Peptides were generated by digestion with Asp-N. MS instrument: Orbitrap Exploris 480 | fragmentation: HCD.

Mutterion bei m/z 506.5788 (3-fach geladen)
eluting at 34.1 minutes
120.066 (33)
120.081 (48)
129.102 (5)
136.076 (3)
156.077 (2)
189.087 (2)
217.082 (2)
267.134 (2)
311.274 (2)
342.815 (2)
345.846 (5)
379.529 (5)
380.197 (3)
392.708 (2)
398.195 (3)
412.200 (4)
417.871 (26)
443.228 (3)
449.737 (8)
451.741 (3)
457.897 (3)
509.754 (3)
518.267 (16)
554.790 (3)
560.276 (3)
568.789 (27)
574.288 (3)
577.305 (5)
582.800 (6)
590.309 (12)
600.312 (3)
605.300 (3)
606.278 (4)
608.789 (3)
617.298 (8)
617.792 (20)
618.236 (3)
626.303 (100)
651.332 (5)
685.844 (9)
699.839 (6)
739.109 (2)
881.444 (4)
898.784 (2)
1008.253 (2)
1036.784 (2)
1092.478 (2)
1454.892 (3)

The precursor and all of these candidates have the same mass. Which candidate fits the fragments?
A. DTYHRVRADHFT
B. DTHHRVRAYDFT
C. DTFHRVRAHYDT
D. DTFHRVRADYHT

B, i.e. DTHHRVRAYDFT. Tally of matched b and y ions: 6 for A, 9 for B, 4 for C and 4 for D.

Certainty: secure, 99%
Explained peaks: y1 (120.066), y2 (267.134), y9^2 (582.800), y10^2 (651.332), b2 (217.082), b7^2 (451.741), b9^2 (568.789), b10^2 (626.303), b11^2 (699.839), y9-NH3^2 (574.288), b7-NH3^2 (443.228), b9-NH3^2 (560.276), b10-H2O^2 (617.298), b10-NH3^2 (617.792), a2 (189.087), F immonium (120.081), Y immonium (136.076)